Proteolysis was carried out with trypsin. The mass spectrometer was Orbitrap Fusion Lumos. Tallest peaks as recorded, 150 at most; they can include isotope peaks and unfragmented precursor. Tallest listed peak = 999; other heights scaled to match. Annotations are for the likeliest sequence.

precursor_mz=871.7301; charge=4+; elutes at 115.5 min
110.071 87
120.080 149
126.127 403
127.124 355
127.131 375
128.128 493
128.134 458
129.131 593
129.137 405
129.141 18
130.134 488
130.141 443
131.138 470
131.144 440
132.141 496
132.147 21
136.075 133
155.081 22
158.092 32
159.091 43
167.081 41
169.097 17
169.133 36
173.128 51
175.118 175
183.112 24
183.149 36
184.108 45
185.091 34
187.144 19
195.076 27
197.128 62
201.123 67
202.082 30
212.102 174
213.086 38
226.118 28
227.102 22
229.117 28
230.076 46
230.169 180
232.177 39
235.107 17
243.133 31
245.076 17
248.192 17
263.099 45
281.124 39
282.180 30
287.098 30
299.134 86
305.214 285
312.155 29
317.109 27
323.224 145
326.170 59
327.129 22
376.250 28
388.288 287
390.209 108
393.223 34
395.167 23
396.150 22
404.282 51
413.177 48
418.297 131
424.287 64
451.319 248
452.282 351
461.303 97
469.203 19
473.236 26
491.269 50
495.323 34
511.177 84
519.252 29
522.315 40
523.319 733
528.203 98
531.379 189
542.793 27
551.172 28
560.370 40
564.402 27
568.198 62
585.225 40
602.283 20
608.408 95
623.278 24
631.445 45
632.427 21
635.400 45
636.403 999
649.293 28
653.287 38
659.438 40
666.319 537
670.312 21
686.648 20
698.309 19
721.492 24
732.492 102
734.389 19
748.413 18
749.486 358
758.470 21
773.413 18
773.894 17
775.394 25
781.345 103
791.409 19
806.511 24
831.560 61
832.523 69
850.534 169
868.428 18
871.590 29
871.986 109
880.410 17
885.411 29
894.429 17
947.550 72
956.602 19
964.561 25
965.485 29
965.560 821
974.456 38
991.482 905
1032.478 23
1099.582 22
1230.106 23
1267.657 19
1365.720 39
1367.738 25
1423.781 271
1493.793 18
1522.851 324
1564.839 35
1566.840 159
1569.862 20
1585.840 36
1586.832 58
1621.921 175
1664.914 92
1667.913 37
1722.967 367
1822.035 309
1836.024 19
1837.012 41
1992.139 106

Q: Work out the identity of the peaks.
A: 636.403 = b(3); 991.482 = y(8); 965.560 = b(6); 523.319 = b(2); 129.131 = tag reporter; 666.319 = y(5); 132.141 = tag reporter; 128.128 = tag reporter; 130.134 = tag reporter; 131.138 = tag reporter; 128.134 = tag reporter; 130.141 = tag reporter; 131.144 = tag reporter; 129.137 = tag reporter; 126.127 = tag reporter; 127.131 = tag reporter; 1722.967 = y(12); 749.486 = b(4); 127.124 = tag reporter; 452.282 = b(1); 1522.851 = y(10); 1822.035 = y(13); 305.214 = tag ion; 1423.781 = y(9); 1621.921 = y(11); 175.118 = y(1); 212.102 = int PN; 850.534 = b(5); 120.080 = Imm-F; 390.209 = y(3); 1992.139 = y(15); 781.345 = y(6); 732.492 = int TVVK(tmtpro); 528.203 = int PNSND; 608.408 = a(3); 299.134 = int PNS; 947.550 = b(6)-18; 832.523 = b(5)-18; 201.123 = int VT; 424.287 = a(1); 326.170 = int PID; 173.128 = int VT-28; 413.177 = int PNSN; 230.076 = int ND; 184.108 = int PN-28; 631.445 = int VVK(tmtpro); 585.225 = int PNSNDG; 281.124 = int PNS-18; 213.086 = int DP; 974.456 = y(8)-17; 495.323 = a(2); 185.091 = int DP-28; 158.092 = y(1)-17; 202.082 = int NS; 287.098 = int NDG; 519.252 = y(4); 229.117 = int ID; 649.293 = y(5)-17; 317.109 = int SND; 473.236 = int PIDF; 183.112 = int VT-18; 721.492 = a(4); 327.129 = int DPN; 758.470 = int K(tmtpro)PID; 132.147 = tag reporter; 602.283 = int PIDFE; 129.141 = tag reporter; 894.429 = y(7)

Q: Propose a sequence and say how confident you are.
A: (tmtpro)-FAILTDPNSNDGLVTVVK(tmtpro)PIDFETNR - near certain, 99%

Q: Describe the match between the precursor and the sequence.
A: Theoretical m/z 871.7299; mass error +0.2 ppm.